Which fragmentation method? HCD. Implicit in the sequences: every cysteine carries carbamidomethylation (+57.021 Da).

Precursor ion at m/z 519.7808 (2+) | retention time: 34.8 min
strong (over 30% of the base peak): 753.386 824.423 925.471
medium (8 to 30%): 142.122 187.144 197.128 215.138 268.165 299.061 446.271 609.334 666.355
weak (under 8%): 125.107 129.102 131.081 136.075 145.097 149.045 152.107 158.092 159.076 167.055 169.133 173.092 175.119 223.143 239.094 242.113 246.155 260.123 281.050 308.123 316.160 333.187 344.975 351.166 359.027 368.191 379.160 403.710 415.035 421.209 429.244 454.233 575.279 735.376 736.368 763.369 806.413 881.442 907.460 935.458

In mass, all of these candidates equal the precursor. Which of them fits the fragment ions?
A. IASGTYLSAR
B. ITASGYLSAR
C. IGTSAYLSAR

Which one? B, ITASGYLSAR. A count of matched b and y ions gives 6 for A, 10 for B and 6 for C.

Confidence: 99%
Marked peaks: 175.12 -> y1 | 246.16 -> y2 | 333.19 -> y3 | 446.27 -> y4 | 609.33 -> y5 | 666.36 -> y6 | 753.39 -> y7 | 824.42 -> y8 | 925.47 -> y9 | 215.14 -> b2 | 158.09 -> y1-NH3 | 316.16 -> y3-NH3 | 429.24 -> y4-NH3 | 735.38 -> y7-H2O | 368.19 -> y7-H2O 2+ | 806.41 -> y8-H2O | 403.71 -> y8-H2O 2+ | 907.46 -> y9-H2O | 454.23 -> y9-H2O 2+ | 197.13 -> b2-H2O | 268.17 -> b3-H2O | 575.28 -> b6-H2O | 187.14 -> a2 | 131.08 -> int AS-CO | 145.10 -> int TA-CO | 159.08 -> int AS | 173.09 -> int TA | 242.11 -> int TAS-H2O | 260.12 -> int TAS | 308.12 -> int SGY | 379.16 -> int ASGY | 421.21 -> int SGYL | 136.08 -> Imm-Y